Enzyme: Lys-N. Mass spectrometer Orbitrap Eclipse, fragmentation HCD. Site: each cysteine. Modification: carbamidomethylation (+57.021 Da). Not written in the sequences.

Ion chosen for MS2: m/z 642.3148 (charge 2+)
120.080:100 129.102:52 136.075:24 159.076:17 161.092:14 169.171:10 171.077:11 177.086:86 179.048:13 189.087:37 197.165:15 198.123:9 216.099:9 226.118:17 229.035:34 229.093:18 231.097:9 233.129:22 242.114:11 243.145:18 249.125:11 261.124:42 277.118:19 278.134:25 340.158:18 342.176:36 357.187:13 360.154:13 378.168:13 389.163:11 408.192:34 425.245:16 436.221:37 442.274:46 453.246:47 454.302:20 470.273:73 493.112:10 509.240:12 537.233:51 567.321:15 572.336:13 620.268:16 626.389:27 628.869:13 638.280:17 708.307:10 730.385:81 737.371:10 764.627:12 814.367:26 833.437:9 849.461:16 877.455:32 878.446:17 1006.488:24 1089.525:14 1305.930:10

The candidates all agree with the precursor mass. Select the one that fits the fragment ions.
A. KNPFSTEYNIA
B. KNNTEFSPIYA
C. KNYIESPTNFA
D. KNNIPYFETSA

Option D. Count of matched b and y ions: 1 for A, 2 for B, 1 for C and 10 for D.

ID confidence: very strong
Fragment matches: 177.086 is y2, 278.134 is y3, 814.367 is y7, 243.145 is b2, 357.187 is b3, 470.273 is b4, 567.321 is b5, 730.385 is b6, 877.455 is b7, 1006.488 is b8, 159.076 is y2-H2O, 389.163 is y4-H2O, 226.118 is b2-NH3, 340.158 is b3-NH3, 453.246 is b4-NH3, 1089.525 is b9-H2O, 442.274 is a4, 849.461 is a7, 161.092 is internal-TS-CO, 171.077 is internal-TS-H2O, 189.087 is internal-TS, 229.093 is internal-NN, 231.097 is internal-ET, 233.129 is internal-PY-CO, 249.125 is internal-FE-CO, 261.124 is internal-PY, 277.118 is internal-FE, 342.176 is internal-NNI, 360.154 is internal-FET-H2O, 378.168 is internal-FET, 408.192 is internal-PYF, 537.233 is internal-PYFE, 638.280 is internal-PYFET, 120.080 is imm. F, 136.075 is imm. Y